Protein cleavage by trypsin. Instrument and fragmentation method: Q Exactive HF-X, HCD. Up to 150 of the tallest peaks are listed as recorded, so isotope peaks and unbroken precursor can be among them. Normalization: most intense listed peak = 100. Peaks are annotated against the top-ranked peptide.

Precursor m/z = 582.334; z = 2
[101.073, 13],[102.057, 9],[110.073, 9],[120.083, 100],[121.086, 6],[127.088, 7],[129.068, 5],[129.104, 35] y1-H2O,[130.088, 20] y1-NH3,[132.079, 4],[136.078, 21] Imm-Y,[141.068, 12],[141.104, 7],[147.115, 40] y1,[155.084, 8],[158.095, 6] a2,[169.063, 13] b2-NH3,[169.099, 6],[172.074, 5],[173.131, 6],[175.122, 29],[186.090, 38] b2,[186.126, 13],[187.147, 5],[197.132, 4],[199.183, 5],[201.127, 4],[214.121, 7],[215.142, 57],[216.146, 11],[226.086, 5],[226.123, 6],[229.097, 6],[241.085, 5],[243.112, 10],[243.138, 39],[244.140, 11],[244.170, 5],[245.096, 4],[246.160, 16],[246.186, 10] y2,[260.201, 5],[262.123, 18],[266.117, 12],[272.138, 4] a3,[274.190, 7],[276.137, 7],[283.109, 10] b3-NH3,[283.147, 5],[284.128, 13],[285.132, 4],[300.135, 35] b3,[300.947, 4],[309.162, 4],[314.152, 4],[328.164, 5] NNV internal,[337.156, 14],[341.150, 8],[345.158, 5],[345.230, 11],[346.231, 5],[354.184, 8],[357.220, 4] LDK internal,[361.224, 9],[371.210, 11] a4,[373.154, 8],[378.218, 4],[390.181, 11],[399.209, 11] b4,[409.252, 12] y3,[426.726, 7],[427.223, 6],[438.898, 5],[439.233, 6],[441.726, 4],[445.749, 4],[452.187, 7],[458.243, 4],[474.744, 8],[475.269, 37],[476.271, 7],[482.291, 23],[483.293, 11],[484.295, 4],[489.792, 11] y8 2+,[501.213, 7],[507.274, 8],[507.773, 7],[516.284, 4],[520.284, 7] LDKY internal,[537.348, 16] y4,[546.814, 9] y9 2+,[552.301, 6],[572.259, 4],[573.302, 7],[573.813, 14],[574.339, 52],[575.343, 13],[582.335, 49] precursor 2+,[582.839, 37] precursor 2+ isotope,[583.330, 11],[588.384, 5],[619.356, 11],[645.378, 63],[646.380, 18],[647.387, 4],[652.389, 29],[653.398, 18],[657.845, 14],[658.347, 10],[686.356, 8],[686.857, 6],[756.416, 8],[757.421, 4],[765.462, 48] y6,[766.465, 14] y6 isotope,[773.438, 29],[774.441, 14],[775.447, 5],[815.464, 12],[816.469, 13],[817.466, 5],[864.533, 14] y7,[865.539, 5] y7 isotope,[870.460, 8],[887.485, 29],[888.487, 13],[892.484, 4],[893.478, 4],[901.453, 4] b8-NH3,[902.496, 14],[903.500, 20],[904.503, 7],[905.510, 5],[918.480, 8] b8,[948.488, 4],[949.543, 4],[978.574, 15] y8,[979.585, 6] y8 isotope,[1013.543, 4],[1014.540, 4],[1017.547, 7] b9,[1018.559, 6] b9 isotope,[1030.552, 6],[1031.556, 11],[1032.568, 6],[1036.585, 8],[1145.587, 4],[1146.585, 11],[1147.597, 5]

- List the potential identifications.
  {"ANNVLDKYVK": "99%"}

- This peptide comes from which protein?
  Thioredoxin (CNY62_03225, A0A1D2L707, Brochothrix thermosphacta), residues 40 to 49 (shared; other genes: 1).